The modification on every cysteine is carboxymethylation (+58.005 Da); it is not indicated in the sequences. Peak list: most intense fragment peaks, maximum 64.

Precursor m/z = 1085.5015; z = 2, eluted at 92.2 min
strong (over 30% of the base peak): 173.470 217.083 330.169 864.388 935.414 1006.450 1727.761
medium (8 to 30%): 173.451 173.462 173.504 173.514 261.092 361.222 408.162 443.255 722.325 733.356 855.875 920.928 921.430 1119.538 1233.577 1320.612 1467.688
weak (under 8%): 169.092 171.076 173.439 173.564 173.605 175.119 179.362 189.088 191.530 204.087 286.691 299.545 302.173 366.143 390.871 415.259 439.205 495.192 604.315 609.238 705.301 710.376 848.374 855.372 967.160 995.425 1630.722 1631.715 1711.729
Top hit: SEIIPM[Dioxidation]FSNLASDEQDSVR - 90%
Mods: dioxidation on M6 | Elemental formula: C90H144N24O36S | Calculated mass: 2168.9896 Da | Precursor mass error: -0.5 ppm | Share of listed intensity explained: 80% | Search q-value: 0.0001 | Neutral mass: 2168.988 Da | Order taken from the database: S1-E2, Q15-D16, S17-V18
Annotated peaks: 330.169 (b3), 864.388 (y15++), 1727.761 (y15), 217.083 (b2), 1006.450 (y9), 935.414 (y8), 921.430 (y16++ 13C), 261.092 (int PM[Dioxidation]), 1320.612 (y12), 920.928 (y16++), 733.356 (y6), 722.325 (int PM[Dioxidation]FSNL), 443.255 (b4), 1233.577 (y11), 1119.538 (y10), 1467.688 (y13), 855.875 (y15-NH3++), 408.162 (int PM[Dioxidation]F), 361.222 (y3), 848.374 (y7), 415.259 (a4), 855.372 (y15-H2O++), 189.088 (a2), 495.192 (int PM[Dioxidation]FS), 604.315 (y5), 175.119 (y1), 302.173 (a3), 1631.715 (y14 13C), 1630.722 (y14), 609.238 (int PM[Dioxidation]FSN)

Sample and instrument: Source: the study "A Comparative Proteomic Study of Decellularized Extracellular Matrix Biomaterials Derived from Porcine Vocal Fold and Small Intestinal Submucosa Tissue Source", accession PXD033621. In terms of species, the sample is from Sus scrofa. Digestion was done with trypsin. The experiment used Orbitrap Fusion as its mass spectrometer.